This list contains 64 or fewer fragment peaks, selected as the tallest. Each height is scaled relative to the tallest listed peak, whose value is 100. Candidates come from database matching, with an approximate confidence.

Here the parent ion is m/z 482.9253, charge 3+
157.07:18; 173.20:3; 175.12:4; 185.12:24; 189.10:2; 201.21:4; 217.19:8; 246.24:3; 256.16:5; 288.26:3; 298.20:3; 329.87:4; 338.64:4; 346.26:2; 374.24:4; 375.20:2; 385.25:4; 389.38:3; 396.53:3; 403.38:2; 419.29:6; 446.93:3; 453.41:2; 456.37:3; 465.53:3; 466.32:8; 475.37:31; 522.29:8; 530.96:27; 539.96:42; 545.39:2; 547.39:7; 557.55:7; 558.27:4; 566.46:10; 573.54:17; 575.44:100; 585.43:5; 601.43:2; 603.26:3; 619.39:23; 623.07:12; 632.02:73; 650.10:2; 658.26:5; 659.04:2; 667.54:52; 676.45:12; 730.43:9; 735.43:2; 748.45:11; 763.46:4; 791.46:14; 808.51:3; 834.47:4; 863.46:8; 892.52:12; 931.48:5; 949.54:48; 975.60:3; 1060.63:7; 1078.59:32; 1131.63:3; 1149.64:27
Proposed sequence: IALAEGTDEKMIR (confidence 0.99)
Mods: none
Error: -0.5 ppm
Backbone bonds with an ion: 12 of 12
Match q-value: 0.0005
Order not fixed by the main ion series: none
Annotation:
y1-H2O or a2: 157.07
y1: 175.12
b2: 185.12
y2: 288.26
y3: 419.29
y7^2: 446.93
y8^2: 475.37
y9-H2O^2: 530.96
y9^2: 539.96
y4: 547.39
y10-H2O^2: 566.46
y10^2: 575.44
y11-H2O^2: 623.07
y11^2: 632.02
y12^2: 667.54
y5: 676.45
y6: 791.46
y7: 892.52
y8-H2O: 931.48
y8: 949.54
y9: 1078.59
y10: 1149.64

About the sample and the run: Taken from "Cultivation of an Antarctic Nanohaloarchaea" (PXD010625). Conditions of this sample: run type: fraction series; organism: Candidatus Nanohaloarchaeum antarcticus with Halorubrum lacusprofundi (enrichment co-culture); material: cells (whole cell protein extract); extract: SDS-PAGE gel slice, in-gel trypsin digest; fraction: gel slice 175-315 kDa. enzyme=trypsin. Data were collected on Orbitrap Fusion Lumos. MS2 resolution: low (0.5 m/z tolerance).